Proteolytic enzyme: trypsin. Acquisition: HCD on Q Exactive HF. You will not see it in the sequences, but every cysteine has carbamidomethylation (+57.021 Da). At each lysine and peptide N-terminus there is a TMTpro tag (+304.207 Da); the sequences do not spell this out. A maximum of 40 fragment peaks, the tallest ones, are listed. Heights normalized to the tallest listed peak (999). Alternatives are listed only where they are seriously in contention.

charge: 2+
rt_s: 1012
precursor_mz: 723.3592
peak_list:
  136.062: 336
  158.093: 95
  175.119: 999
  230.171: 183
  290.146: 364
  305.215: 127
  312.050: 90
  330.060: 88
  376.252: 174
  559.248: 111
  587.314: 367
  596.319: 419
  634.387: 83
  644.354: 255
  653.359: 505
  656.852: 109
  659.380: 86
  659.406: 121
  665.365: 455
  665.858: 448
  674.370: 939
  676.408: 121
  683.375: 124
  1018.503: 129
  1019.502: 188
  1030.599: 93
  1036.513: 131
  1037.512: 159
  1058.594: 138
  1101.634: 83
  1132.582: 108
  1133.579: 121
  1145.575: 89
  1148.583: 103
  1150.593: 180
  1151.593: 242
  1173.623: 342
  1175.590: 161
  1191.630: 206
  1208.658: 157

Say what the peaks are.
- y1 +R, 175.119
- y2 +D, 290.146
- b1 +A, 376.252
- b4 +GSR, 676.408
- y1-NH3, 158.093
- y5-H3PO4, 559.248
- b4-NH3, 659.380
- b8-H3PO4, 1058.594
- b9-H3PO4, 1173.623
- b9-H3PO4++, 587.314
- prec-H3PO4++, 674.370
- whole tag, 305.215

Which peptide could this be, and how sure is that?
AGSRLS[Phospho]AEDR [0.99]

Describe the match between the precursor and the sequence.
The computed m/z is 723.3571; the error is therefore +2.9 ppm.

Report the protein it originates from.
Syntaxin-12 (Stx12, Q9ER00), residues 137 to 146.